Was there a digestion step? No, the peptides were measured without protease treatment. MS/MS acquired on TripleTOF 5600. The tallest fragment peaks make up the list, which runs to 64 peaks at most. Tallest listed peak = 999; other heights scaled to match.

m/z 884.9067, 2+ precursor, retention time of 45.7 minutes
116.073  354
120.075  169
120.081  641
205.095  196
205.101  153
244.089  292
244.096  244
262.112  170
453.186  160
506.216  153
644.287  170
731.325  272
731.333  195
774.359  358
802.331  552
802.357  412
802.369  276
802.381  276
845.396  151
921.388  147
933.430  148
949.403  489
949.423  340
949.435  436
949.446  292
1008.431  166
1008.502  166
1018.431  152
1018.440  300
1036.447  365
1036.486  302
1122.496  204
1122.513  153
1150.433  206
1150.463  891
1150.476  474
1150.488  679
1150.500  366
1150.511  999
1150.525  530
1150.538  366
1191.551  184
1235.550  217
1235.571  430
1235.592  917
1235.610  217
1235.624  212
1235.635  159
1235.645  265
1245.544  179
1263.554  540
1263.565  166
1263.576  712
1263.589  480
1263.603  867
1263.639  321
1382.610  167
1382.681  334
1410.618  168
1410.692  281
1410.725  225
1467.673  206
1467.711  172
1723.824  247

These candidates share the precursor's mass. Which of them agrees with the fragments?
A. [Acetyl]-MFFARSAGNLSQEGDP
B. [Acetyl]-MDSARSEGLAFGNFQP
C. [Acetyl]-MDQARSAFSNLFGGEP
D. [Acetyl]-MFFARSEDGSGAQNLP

Result: C, [Acetyl]-MDQARSAFSNLFGGEP.

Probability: 99%
Annotated peaks: 1235.592 is a11; 1263.603 is y12-H2O; 1263.576 is b11; 120.081 is F immonium; 802.357 is b7; 1150.500 is b10; 1036.447 is b9; 774.359 is a7; 116.073 is y1; 949.423 is b8; 1018.440 is b9-H2O; 949.446 is y9-H2O; 802.369 is y8-H2O; 731.325 is b6; 244.096 is internal-GGE; 1467.673 is b13; 1122.496 is a10; 1245.544 is b11-H2O; 644.287 is b5; 1410.618 is b12; 506.216 is y5